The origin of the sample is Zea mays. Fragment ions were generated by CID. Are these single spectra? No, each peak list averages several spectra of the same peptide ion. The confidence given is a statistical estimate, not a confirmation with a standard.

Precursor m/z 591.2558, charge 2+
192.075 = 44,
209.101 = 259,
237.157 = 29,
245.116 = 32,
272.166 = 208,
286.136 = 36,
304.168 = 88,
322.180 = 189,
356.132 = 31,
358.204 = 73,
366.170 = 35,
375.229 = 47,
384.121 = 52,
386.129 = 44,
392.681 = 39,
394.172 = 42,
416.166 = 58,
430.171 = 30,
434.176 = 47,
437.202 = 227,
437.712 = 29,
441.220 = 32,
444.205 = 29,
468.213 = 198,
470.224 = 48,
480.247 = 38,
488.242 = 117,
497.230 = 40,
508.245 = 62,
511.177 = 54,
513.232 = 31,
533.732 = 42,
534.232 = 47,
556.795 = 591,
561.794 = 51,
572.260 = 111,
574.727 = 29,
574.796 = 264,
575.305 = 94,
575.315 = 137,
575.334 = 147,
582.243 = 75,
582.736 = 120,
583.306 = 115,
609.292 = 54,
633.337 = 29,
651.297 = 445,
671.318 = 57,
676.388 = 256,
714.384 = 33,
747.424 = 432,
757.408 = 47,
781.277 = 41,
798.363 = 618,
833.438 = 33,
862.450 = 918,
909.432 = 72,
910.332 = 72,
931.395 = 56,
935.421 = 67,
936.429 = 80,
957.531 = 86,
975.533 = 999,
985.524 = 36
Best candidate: N(+0.98)MHFYSEPR, 0.99
Calculated mass: 1180.4971 Da; Explained intensity: 26%; Bond coverage: 7 of 8; Residues the ladder does not order: P8-R9
Fragment matches:
- y2, 272.166
- a3, 356.132
- b3, 384.121
- int. MHF, 416.166
- y7++, 468.213
- y4-H2O, 470.224
- y4, 488.242
- y8++, 533.732
- y8++ isotope, 534.232
- p-H2O++, 582.243
- p-NH3++, 582.736
- y5, 651.297
- b6, 781.277
- y6, 798.363
- b7, 910.332
- y7, 935.421